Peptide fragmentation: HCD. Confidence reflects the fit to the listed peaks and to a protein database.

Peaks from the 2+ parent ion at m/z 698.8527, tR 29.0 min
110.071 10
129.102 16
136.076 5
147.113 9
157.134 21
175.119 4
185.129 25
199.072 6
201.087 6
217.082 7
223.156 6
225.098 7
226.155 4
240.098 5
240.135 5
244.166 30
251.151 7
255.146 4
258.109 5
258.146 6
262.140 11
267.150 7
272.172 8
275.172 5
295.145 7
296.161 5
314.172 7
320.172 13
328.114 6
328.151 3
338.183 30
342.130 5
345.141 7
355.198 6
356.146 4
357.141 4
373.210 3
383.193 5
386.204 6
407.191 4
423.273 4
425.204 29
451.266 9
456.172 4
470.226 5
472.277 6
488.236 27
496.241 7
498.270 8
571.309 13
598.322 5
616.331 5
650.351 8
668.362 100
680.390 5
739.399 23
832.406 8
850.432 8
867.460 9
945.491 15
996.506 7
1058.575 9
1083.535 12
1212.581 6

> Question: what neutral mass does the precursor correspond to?
The calculation (m/z − 1.00728) × 2 returns 1395.691 Da.

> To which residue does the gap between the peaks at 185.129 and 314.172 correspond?
Here the gap is 129.043, a match for glutamate (E) with its residue mass of 129.043.

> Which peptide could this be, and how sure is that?
LAESEQAPPTEPK
Reliability: near certain

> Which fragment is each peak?
mz,ion
147.113,y1
244.166,y2
373.210,y3
571.309,y5
668.362,y6
739.399,y7
867.460,y8
996.506,y9
1083.535,y10
1212.581,y11
185.129,b2
314.172,b3
129.102,y1-H2O
226.155,y2-H2O
355.198,y3-H2O
650.351,y6-H2O
850.432,y8-NH3
296.161,b3-H2O
383.193,b4-H2O
157.134,a2
199.072,int(ES-H2O)
201.087,int(AE)
217.082,int(ES)
240.098,int(EQ-H2O)
258.109,int(EQ)
328.151,int(PTE)
345.141,int(SEQ)
425.204,int(PPTE)
Probably mixed in: LSHLLSEKPEDK [z=2] - y2 262.140, b3 338.183, b4 451.266, y4 488.236, y5 616.331, y7 832.406, y8 945.491, y9 1058.575